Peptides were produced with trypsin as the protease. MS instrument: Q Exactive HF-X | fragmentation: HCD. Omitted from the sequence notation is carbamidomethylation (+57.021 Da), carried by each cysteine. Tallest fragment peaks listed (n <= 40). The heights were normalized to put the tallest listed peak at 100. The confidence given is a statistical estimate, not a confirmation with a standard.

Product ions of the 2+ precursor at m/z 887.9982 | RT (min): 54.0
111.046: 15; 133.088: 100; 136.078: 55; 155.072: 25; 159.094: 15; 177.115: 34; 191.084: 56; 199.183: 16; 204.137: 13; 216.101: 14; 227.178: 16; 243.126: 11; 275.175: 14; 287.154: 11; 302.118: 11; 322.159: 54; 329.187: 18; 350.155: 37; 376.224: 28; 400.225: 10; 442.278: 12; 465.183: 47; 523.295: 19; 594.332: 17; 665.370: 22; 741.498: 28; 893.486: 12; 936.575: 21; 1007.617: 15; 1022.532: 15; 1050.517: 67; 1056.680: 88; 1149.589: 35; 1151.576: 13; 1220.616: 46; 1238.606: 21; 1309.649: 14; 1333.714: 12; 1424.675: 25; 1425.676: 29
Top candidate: LISQLAVYPCEVNIR (90%)
Molecular formula: C79H131N21O23S
Cleavages seen: 5 of 14
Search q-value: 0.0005
Observed mass: 1773.982 Da
Interpreted peaks:
111.046: 15 unknown; 133.088: 100 unknown; 136.078: 55 immonium Y; 155.072: 25 unknown; 159.094: 15 unknown; 177.115: 34 unknown; 191.084: 56 unknown; 199.183: 16 a2; 204.137: 13 unknown; 216.101: 14 unknown; 227.178: 16 b2; 243.126: 11 unknown; 275.175: 14 unknown; 287.154: 11 unknown; 302.118: 11 unknown; 322.159: 54 unknown; 329.187: 18 internal-ISQ; 350.155: 37 unknown; 376.224: 28 unknown; 400.225: 10 internal-SQLA; 442.278: 12 unknown; 465.183: 47 unknown; 523.295: 19 unknown; 594.332: 17 unknown; 665.370: 22 unknown; 741.498: 28 unknown; 893.486: 12 unknown; 936.575: 21 unknown; 1007.617: 15 unknown; 1022.532: 15 unknown; 1050.517: 67 y8; 1056.680: 88 unknown; 1149.589: 35 y9; 1151.576: 13 unknown; 1220.616: 46 y10; 1238.606: 21 unknown; 1309.649: 14 unknown; 1333.714: 12 y11; 1424.675: 25 unknown; 1425.676: 29 unknown